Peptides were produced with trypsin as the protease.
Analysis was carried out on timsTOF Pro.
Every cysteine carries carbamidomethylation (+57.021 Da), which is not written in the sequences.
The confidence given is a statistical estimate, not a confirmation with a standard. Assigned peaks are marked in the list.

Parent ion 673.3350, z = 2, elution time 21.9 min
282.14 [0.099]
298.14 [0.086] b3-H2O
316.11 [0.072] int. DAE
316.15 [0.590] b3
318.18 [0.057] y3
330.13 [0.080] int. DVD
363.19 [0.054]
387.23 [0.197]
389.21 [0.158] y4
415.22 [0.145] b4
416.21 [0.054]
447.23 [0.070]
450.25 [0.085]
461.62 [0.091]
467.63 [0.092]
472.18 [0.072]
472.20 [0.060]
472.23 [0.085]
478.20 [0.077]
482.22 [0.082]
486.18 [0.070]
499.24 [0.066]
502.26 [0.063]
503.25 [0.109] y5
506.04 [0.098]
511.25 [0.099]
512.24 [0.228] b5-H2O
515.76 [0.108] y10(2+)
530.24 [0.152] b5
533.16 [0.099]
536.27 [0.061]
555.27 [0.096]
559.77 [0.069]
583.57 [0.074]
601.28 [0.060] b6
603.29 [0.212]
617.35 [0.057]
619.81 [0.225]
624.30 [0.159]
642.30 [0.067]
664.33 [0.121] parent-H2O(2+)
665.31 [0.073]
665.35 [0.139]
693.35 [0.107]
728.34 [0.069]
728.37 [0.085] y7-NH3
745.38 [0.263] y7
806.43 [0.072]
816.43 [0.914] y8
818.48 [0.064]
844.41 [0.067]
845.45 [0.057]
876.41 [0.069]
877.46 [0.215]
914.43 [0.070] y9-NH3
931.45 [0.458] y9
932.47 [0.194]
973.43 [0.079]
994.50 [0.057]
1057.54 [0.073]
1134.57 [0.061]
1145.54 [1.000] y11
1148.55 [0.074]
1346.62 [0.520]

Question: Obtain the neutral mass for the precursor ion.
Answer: Multiplying (m/z − 1.00728) by 2 gives a neutral mass of 1344.655 Da.

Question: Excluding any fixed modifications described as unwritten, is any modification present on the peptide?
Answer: None to report.

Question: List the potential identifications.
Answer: VTDVDAELNAGNK - high

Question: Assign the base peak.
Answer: The ion at m/z 1145.54 is y11, corresponding to the last 11 residues (DVDAELNAGNK), charge 1+.

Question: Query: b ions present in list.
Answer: b3, b4, b5 and b6.

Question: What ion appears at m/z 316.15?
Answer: Peak m/z 316.15 -> b3: the first 3 residues (VTD), charge 1+.

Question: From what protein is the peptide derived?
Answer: TonB-dependent receptor (CCNA_00185, A0A0H3C662), residues 334 to 346.